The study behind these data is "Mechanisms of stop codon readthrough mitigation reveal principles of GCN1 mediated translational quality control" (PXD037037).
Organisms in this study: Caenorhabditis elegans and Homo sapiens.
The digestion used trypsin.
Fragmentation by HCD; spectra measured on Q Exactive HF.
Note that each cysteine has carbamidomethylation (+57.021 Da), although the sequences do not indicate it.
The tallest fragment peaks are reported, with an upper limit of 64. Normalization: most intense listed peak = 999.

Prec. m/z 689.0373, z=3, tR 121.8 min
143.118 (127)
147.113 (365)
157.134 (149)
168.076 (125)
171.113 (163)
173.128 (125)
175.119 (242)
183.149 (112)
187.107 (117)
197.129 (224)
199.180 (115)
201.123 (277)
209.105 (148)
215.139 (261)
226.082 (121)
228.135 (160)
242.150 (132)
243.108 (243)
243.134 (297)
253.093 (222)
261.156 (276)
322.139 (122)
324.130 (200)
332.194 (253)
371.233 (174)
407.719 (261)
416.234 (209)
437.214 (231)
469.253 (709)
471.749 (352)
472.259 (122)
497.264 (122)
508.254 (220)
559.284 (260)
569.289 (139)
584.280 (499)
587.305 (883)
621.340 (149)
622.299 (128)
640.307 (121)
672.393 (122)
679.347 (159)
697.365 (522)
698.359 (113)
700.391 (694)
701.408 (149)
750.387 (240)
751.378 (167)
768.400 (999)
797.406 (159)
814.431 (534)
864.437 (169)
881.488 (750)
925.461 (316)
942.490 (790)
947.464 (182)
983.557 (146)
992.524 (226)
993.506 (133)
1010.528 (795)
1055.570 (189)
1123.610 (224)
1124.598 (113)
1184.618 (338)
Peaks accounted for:
y1 +K: 147.113
y2 +N: 261.156
y3 +A: 332.194
y4 +H: 469.253
y5 +D: 584.280
y6 +L: 697.365
y7 +A: 768.400
y8 +I: 881.488
y9 +E: 1010.528
y10 +L: 1123.610
b3 +KLE: 371.233
b5 +TD: 587.305
b6 +I: 700.391
b7 +N: 814.431
b7 2+: 407.719
b8 +Q: 942.490
b8 2+: 471.749
b9 +L: 1055.570
b10 +E: 1184.618
y6-H2O: 679.347
y7-H2O: 750.387
y7-NH3: 751.378
y9-H2O: 992.524
y9-NH3: 993.506
b5-H2O: 569.289
b8-NH3: 925.461
a6: 672.393
internal HA: 209.105
internal LE-CO: 215.139
internal IN: 228.135
internal QL: 242.150
internal NQ: 243.108
internal LE: 243.134
internal DH: 253.093
internal DHA: 324.130
internal ALDH: 437.214
Sequence: KLETDINQLEIALDHANK, 0.99
Elemental formula: C89H149N25O31; Monoisotopic mass: 2064.0851 Da; Explained intensity: 75%; Bond coverage: 14 of 17; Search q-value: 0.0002; Protein: Myosin-1 (myo-1, P02567); Neutral mass: 2064.090 Da; Order not fixed by the main ion series: K1-E3, T4-D5